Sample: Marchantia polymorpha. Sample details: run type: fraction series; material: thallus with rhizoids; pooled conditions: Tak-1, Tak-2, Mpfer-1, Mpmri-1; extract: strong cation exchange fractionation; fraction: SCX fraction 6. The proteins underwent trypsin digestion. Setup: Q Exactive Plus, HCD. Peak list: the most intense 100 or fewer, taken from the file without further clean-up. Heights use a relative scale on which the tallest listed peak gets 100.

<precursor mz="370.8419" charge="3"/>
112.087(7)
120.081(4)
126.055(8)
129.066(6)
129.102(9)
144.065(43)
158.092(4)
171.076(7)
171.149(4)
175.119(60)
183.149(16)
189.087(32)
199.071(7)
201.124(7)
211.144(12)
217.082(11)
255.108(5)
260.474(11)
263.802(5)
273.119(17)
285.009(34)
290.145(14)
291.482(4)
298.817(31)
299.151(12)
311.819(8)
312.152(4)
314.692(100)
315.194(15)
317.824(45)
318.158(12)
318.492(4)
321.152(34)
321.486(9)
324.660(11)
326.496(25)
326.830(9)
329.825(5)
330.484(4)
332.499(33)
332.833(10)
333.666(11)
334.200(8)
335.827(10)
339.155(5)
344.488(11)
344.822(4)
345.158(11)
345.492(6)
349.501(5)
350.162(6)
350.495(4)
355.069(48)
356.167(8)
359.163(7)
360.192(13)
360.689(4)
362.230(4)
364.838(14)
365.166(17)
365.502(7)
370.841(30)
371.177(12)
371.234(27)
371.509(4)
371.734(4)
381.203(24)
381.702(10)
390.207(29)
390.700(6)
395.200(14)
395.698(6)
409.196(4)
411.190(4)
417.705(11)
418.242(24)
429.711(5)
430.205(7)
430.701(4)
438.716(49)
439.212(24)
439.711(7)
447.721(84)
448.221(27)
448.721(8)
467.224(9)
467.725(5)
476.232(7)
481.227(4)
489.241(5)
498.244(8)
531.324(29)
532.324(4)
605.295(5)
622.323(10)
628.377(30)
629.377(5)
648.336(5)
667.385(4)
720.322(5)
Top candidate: DTDLPLKDR and a calcium ion in place of two protons (+37.947 Da), position not fixed by the fragments
Probability correct: 90%
Species: Marchantia polymorpha
Observed mass: 1109.504 Da
Peak identities: immonium R-NH3 112.087; y1-NH3 158.092; y1 175.119; int LP-CO 183.149; a2 189.087; b2-H2O 199.071; int LP 211.144; b2 217.082; y2-NH3 273.119; y2 290.145; y7+++ 298.817; y7+++ isotope 299.151; y5++ 314.692; y5++ isotope 315.194; y8+++ 332.499; y8+++ isotope 332.833; y6-H2O++ 362.230; precursor-H2O+++ 364.838; precursor-NH3+++ 365.166; precursor-NH3+++ isotope 365.502; precursor+++ 370.841; precursor+++ isotope 371.177; precursor+++ 2nd isotope 371.509; b7++ 411.190; y3 418.242; y7-H2O++ 438.716; y7-NH3++ 439.212; y7-NH3++ isotope 439.711; y7++ 447.721; y7++ isotope 448.221; y7++ 2nd isotope 448.721; y8-H2O++ 489.241; y8++ 498.244; y4 531.324; y4 isotope 532.324; y5 628.377; y5 isotope 629.377